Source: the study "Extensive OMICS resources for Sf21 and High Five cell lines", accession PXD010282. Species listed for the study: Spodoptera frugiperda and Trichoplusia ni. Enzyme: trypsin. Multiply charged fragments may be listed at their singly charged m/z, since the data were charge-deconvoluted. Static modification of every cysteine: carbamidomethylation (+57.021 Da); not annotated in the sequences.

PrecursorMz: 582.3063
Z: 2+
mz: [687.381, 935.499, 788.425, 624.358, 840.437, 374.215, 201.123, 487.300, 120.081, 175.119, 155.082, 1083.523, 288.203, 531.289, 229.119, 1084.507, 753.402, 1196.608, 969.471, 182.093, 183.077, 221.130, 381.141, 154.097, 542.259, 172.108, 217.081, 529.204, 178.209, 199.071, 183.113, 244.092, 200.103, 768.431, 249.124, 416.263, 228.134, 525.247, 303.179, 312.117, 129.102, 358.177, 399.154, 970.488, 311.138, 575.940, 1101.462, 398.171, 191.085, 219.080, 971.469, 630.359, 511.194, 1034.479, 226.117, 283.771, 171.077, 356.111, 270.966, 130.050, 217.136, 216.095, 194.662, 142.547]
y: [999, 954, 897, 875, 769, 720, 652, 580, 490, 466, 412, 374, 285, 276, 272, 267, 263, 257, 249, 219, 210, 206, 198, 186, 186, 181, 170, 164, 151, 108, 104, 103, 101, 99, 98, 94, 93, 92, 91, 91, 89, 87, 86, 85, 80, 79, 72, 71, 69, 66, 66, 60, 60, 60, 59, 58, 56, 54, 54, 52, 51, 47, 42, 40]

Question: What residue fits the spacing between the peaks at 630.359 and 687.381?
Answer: That is a gap of 57.022, so it matches glycine (G) (residue mass 57.021).

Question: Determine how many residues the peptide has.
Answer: Peptide length = 10 residues.

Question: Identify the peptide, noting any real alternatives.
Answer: EVFTGVDQLR (very high, 99%)

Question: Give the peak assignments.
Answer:
- 175.119: y1 +R
- 288.203: y2 +L
- 416.263: y3 +Q
- 531.289: y4 +D
- 630.359: y5 +V
- 687.381: y6 +G
- 788.425: y7 +T
- 935.499: y8 +F
- 229.119: b2 +EV
- 358.177: b3-H2O
- 201.123: a2
- 120.081: immonium F

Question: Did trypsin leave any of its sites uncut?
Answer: No site was missed.

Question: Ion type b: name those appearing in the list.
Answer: b2.

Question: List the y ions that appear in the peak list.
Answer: y1, y2, y3, y4, y5, y6, y7 and y8.

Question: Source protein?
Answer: Eukaryotic translation initiation factor 3 subunit M (LOC113508254, A0A7E5X1G5, Trichoplusia ni), residues 141 to 150.